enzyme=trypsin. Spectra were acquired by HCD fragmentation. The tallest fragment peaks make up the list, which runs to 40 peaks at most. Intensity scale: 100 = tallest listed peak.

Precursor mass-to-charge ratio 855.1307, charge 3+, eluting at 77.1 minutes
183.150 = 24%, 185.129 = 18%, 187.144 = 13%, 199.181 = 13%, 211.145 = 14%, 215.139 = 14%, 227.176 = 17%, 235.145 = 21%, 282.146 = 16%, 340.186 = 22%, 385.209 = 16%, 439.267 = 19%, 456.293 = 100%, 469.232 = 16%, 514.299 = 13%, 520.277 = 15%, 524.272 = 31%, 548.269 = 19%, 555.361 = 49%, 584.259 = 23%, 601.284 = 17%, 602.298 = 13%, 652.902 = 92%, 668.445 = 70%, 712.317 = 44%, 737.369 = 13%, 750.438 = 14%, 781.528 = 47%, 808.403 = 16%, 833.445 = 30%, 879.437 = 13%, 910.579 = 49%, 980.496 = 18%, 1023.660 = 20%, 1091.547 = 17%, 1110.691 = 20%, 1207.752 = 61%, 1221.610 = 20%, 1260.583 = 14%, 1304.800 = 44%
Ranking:
#1 LAAEYPIEEDQPPSLEILVPIAR (0.99)
Elemental formula: C117H187N27O37
Intensity explained: 78%
Bond coverage: 12 of 22
Order taken from the database: L1-A2, A3-E4, P6-Q11, P20-R23
Peaks accounted for:
y4 456.293
y5 +V 555.361
y6 +L 668.445
y7 +I 781.528
y8 +E 910.579
y9 +L 1023.660
y10 +S 1110.691
y11 +P 1207.752
y12 +P 1304.800
y12^2+ 652.902
b2 +LA 185.129
b4 +AE 385.209
b5 +Y 548.269
y4-NH3 439.267
a5 520.277
int PI-CO 183.150
int IL-CO 199.181
int PI 211.145
int IL 227.176
int PPS 282.146
int PIE 340.186
int PIEE 469.232
int PPSLE 524.272
int PIEED 584.259
int PIEEDQ 712.317